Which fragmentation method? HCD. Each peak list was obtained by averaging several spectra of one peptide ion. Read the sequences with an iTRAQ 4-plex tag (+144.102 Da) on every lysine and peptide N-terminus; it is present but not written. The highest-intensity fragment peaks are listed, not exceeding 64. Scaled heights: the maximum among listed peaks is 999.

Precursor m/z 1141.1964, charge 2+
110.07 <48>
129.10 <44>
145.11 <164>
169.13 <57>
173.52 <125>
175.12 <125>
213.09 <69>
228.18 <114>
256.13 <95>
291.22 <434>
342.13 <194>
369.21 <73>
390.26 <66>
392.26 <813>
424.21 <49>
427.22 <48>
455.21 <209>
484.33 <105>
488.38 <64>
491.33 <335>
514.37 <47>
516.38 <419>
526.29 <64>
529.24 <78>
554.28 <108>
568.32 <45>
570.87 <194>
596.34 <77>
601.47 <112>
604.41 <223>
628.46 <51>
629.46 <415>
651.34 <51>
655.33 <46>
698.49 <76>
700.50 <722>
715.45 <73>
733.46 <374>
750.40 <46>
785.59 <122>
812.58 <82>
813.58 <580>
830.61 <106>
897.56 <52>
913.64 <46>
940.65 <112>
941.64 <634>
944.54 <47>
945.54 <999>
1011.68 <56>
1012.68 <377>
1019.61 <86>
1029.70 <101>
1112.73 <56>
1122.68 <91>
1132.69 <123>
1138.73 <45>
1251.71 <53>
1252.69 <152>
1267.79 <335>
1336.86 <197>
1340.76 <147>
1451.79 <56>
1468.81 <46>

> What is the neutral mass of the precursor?
2280.378 Da, obtained as 2 × (m/z − 1.00728).

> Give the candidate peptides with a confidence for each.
{"VKLALQAQPVPDELVTK": 0.99}

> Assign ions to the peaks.
- y1, 291.22
- y2, 392.26
- y3, 491.33
- y4, 604.41
- y5, 733.46
- y7, 945.54
- y11, 1340.76
- y12, 1468.81
- y16 2+, 1019.61
- b2, 516.38
- b3, 629.46
- b4, 700.50
- b5, 813.58
- b6, 941.64
- b7, 1012.68
- b8 2+, 570.87
- b10, 1336.86
- y5-H2O, 715.45
- y10-H2O, 1251.71
- y10-NH3, 1252.69
- y12-NH3, 1451.79
- a2, 488.38
- a3, 601.47
- a5, 785.59
- a6, 913.64
- precursor-NH3 2+, 1132.69
- int. PD, 213.09
- int. PDE, 342.13
- int. PDEL, 455.21
- int. PDELV, 554.28
- int. PVPDEL, 651.34
- int. PDELVT, 655.33
- intact tag, 145.11

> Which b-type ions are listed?
b2, b3, b4, b5, b6, b7, b8 and b10.

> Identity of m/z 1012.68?
The ion at m/z 1012.68 is b7, corresponding to the first 7 residues (VKLALQA), charge 1+.